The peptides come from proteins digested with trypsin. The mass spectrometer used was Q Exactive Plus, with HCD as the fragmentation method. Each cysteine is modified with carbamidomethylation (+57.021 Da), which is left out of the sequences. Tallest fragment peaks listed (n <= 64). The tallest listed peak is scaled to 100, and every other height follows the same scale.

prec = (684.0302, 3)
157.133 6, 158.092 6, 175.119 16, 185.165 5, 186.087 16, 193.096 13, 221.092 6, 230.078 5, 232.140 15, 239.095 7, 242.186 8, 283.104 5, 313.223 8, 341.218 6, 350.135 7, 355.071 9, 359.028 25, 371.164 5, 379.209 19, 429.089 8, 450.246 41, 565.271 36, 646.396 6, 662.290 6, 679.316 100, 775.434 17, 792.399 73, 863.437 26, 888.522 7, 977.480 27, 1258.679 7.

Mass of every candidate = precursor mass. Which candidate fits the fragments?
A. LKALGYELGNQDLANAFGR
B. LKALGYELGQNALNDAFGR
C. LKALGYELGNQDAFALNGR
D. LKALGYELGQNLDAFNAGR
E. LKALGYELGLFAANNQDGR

Answer: B (LKALGYELGQNALNDAFGR). b and y ions that find a matching peak: 10 for A, 15 for B, 8 for C, 9 for D and 7 for E.

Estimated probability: 0.99
What each peak is:
| m/z | ion |
|---|---|
| 175.119 | y1 |
| 232.140 | y2 |
| 379.209 | y3 |
| 450.246 | y4 |
| 565.271 | y5 |
| 679.316 | y6 |
| 792.399 | y7 |
| 863.437 | y8 |
| 977.480 | y9 |
| 242.186 | b2 |
| 313.223 | b3 |
| 646.396 | b6 |
| 775.434 | b7 |
| 888.522 | b8 |
| 1258.679 | b12 |
| 158.092 | y1-NH3 |
| 662.290 | y6-NH3 |
| 186.087 | internal-GQ |
| 193.096 | internal-GY-CO |
| 221.092 | internal-GY |
| 230.078 | internal-ND |
| 350.135 | internal-GYE |
| 371.164 | internal-GQNA |